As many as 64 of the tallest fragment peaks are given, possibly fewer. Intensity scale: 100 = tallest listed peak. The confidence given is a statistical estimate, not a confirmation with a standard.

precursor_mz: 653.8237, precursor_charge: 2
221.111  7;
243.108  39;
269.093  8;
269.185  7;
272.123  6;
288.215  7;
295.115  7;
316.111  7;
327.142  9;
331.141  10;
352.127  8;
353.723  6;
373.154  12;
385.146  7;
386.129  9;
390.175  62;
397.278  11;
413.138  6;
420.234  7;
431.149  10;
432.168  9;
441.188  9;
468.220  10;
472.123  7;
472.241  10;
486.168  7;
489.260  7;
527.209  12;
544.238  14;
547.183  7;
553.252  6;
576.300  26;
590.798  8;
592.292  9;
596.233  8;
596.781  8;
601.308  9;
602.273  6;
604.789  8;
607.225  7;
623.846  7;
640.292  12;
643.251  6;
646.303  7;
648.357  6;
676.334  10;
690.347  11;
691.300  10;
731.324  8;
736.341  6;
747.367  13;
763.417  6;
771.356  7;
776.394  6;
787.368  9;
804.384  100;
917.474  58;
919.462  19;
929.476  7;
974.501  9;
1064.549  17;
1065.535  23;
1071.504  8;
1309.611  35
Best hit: NQFIGGNSDLNK (0.99)
PTMs: none
Elemental formula: C55H87N17O20
Theoretical neutral mass: 1305.6313 Da
Matched intensity: 44%
Bond coverage: 7 of 11
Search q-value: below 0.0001
Organism: Schizosaccharomyces pombe
Precursor neutral mass: 1305.633 Da
Order not fixed by the main ion series: N1-Q2, D9-K12
Explained peaks:
b2: 243.108
b3-17: 373.154
b3: 390.175
y4-17: 472.241
y4: 489.260
y5: 576.300
y6: 690.347
y7: 747.367
y8-17: 787.368
y8: 804.384
y9: 917.474
y10: 1064.549

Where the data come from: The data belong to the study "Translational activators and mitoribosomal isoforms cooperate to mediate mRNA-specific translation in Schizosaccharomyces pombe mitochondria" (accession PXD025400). Sample source (organism): Schizosaccharomyces pombe 927. Sample conditions: material: mitochondria; extract: anti-cMyc immunoprecipitate. Proteins were proteolysed with trypsin. What were the spectra measured on? timsTOF Pro.